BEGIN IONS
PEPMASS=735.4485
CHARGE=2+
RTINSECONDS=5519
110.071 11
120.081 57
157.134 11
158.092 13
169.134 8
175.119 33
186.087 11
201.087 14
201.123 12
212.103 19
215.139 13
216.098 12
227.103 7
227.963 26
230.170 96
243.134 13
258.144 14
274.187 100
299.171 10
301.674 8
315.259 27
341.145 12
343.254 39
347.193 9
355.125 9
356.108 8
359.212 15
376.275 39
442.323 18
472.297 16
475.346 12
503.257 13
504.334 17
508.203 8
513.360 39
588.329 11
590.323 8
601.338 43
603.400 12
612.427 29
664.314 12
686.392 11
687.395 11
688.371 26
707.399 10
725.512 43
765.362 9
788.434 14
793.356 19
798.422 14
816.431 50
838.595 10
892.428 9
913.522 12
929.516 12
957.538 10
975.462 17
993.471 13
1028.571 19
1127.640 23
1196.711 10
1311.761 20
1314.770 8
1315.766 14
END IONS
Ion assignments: 175.119 y1; 274.187 y2; 503.257 y4; 957.538 y8; 1028.571 y9; 1127.640 y10; 343.254 b1; 442.323 b2; 513.360 b3; 612.427 b4; 725.512 b5; 838.595 b6; 1196.711 b9; 158.092 y1-NH3; 315.259 a1; 230.170 cleaved tag
Putative peptide: (tmt)-IVAVLLENDVR 0.99
PTMs: a TMT 6/10/11-plex tag on the N-terminus | Error: +0.6 ppm | Bonds covered: 9 of 10 | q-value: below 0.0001 | Source protein: Ankyrin (Ank, Q24241) | Protein positions: 187-197 | Residues the ladder does not order: N8-D9

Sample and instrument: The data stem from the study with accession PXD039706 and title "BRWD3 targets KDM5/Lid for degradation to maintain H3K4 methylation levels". The origin of the sample is Drosophila melanogaster. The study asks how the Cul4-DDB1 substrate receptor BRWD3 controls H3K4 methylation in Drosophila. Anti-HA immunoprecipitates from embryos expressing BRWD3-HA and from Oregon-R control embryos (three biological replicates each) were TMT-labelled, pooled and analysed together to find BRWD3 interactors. The sample: material: embryos; time: 18-24 h after egg laying; extract: anti-HA immunoprecipitation; mixed conditions: BRWD3-HA IP and Oregon-R control IP, 3 replicates each. The proteins had been digested by trypsin. Instrument and fragmentation method: Orbitrap Fusion, HCD.